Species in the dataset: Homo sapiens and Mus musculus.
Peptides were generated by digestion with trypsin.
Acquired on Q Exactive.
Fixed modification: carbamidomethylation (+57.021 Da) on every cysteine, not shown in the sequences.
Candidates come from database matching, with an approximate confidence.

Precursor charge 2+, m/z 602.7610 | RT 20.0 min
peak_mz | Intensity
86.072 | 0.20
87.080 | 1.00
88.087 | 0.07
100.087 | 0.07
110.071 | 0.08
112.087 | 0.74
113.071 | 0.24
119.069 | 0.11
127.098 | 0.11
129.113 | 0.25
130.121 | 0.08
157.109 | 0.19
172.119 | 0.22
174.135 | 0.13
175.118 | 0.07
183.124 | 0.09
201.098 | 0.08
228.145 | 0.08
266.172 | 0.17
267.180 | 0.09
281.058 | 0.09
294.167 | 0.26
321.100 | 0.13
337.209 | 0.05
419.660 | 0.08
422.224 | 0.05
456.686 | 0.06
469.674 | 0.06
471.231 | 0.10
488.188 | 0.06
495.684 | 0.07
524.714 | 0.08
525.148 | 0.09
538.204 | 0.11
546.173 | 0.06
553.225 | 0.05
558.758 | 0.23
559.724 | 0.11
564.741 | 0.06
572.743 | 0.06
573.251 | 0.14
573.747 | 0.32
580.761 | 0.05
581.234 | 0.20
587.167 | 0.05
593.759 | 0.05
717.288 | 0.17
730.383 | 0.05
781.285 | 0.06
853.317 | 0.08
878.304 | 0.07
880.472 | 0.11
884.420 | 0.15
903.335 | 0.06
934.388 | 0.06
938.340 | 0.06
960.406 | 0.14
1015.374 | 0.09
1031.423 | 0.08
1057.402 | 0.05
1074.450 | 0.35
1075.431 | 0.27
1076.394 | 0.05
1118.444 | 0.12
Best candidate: not identified
Measured neutral mass: 1203.507 Da